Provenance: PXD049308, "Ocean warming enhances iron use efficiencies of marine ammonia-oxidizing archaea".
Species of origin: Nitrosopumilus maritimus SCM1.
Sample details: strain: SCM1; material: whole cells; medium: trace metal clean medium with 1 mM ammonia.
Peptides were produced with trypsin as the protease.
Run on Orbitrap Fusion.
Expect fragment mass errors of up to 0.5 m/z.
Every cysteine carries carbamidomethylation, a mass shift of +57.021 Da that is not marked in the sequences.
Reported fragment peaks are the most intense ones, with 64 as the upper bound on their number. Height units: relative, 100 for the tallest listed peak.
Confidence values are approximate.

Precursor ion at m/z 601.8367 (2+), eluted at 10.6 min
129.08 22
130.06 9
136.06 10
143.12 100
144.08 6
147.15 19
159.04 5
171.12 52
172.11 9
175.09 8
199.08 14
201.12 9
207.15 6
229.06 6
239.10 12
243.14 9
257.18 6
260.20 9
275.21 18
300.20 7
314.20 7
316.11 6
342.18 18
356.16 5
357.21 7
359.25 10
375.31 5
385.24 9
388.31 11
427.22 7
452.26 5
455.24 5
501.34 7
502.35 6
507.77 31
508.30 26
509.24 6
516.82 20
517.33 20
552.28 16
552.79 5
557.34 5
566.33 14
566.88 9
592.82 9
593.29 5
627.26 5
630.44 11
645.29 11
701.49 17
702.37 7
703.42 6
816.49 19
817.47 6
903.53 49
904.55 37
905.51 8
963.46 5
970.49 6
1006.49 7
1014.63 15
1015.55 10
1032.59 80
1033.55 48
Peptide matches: {"AVESDAELLKK": "very strong"}
Modifications: none | Formula: C52H91N13O19 | Theoretical neutral mass: 1201.6554 Da | Mass error: +2.8 ppm | Explained intensity: 61% | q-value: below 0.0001 | Protein: Uncharacterized protein (Nmar_1590, A9A608) | Order not fixed by the main ion series: none
Fragment assignments: 129.08 (y1-H2O) | 143.12 (a2) | 147.15 (y1) | 171.12 (b2) | 257.18 (y2-H2O) | 275.21 (y2) | 300.20 (b3) | 359.25 (a4) | 388.31 (y3) | 452.26 (y8 2+) | 501.34 (y4) | 507.77 (y9-H2O 2+) | 516.82 (y9 2+) | 557.34 (y10-H2O 2+) | 566.33 (y10 2+) | 592.82 (precursor-H2O 2+) | 630.44 (y5) | 701.49 (y6) | 816.49 (y7) | 817.47 (y7 iso1) | 903.53 (y8) | 1014.63 (y9-H2O) | 1032.59 (y9) | 1033.55 (y9 iso1)